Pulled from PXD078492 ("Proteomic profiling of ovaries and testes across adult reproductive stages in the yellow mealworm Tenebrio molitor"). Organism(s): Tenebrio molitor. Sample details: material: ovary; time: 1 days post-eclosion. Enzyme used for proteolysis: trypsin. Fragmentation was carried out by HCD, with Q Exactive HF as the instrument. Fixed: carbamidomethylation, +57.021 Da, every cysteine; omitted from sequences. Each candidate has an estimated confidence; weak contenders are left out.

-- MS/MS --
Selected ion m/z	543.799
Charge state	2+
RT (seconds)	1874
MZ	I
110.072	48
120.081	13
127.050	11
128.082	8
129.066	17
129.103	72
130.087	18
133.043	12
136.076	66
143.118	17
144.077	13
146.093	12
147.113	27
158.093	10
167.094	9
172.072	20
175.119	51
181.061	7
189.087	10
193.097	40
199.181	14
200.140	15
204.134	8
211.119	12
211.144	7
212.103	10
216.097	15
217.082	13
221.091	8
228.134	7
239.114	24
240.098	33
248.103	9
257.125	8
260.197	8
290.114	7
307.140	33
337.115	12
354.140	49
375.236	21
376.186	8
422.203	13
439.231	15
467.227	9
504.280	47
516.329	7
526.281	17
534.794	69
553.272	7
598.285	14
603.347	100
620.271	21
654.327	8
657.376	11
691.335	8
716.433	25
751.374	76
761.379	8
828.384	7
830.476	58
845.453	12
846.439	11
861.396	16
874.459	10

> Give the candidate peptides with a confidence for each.
1) QQNIVETVR [0.99]

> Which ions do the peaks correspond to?
158.093 -> y1-NH3 | 175.119 -> y1 | 239.114 -> b2-H2O | 240.098 -> b2-NH3 | 257.125 -> b2 | 354.140 -> b3-NH3 | 375.236 -> y3 | 467.227 -> b4-NH3 | 504.280 -> y4 | 534.794 -> precursor-H2O 2+ | 603.347 -> y5 | 716.433 -> y6 | 830.476 -> y7

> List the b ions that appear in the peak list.
b2.

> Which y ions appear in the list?
y1, y3, y4, y5, y6 and y7.

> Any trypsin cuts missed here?
No, none.